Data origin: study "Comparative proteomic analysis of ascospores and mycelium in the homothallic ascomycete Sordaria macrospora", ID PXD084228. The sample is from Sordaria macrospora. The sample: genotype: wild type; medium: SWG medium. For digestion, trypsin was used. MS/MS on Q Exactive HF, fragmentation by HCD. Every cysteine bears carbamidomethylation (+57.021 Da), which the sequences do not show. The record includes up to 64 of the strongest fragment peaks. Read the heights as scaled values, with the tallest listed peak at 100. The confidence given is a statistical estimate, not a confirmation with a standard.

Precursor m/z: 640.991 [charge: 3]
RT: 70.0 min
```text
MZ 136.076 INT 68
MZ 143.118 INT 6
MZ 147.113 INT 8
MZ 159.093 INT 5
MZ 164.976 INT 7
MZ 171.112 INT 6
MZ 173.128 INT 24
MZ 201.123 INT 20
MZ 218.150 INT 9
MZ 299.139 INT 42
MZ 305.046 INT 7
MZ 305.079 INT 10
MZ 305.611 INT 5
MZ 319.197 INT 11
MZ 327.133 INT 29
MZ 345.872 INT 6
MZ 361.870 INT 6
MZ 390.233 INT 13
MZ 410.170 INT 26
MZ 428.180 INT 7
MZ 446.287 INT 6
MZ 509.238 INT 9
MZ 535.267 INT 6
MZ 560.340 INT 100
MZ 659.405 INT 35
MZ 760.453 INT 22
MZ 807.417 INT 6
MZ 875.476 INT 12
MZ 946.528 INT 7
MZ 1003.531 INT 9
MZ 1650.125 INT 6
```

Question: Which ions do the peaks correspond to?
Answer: 147.113 is y1, 218.150 is y2, 319.197 is y3, 390.233 is y4, 560.340 is y6, 659.405 is y7, 760.453 is y8, 875.476 is y9, 946.528 is y10, 1003.531 is y11, 327.133 is b2, 428.180 is b3, 201.123 is y2-NH3, 410.170 is b3-H2O, 509.238 is b4-H2O, 299.139 is a2, 143.118 is int LG-CO, 171.112 is int LG, 136.076 is imm Y

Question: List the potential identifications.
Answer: YYTVYDLGADTVGIATAK [firm, 99%]

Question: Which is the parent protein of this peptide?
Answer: Peptidase A1 domain-containing protein (SMACR_03712, A0A8S8ZYK3), residues 378 to 395.

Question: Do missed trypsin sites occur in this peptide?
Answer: No site was missed.

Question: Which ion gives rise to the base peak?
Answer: m/z 560.340 is y6: the last 6 residues (GIATAK), charge 1+.